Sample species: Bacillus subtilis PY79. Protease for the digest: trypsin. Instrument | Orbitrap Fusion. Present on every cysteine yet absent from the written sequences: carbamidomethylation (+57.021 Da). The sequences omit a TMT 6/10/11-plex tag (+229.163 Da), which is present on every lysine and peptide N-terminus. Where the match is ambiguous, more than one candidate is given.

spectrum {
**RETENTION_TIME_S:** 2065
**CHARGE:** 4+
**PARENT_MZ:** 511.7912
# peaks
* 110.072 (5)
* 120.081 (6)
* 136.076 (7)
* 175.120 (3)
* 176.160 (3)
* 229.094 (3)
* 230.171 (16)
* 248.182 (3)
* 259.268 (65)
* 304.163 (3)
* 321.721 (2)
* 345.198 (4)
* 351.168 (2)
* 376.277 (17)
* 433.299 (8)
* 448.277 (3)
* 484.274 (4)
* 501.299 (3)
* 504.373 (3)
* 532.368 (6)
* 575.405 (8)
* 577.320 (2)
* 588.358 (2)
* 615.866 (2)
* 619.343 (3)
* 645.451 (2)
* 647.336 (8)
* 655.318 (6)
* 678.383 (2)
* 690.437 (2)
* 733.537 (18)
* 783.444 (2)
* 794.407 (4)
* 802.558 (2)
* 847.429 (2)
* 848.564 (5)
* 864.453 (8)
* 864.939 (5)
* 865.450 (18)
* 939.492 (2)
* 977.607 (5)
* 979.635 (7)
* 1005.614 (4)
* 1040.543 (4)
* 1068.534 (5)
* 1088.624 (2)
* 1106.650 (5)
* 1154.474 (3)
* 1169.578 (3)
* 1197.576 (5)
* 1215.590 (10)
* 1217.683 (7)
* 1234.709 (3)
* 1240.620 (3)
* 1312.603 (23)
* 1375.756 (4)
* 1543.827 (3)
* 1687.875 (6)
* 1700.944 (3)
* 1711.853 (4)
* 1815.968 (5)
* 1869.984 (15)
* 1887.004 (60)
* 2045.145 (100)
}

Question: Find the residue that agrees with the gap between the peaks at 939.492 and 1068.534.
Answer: The residue matching the gap of 129.042 is glutamate (E), residue mass 129.043.

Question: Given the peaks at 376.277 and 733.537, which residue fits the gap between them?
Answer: The residue matching the gap of 357.260 is lysine (K) with a TMT 6/10/11-plex tag, residue mass 357.258.

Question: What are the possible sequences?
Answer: DRYFQEENKK
Estimated probability: 99%

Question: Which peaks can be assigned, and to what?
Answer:
733.537: y2
376.277: y1
230.171: cleaved tag
647.336: b3-NH3
136.076: imm. Y
120.081: imm. F
1197.576: b7
1068.534: b6
794.407: b4-NH3
484.274: b2-NH3
1040.543: a6
345.198: b1
1169.578: a7
501.299: b2
939.492: b5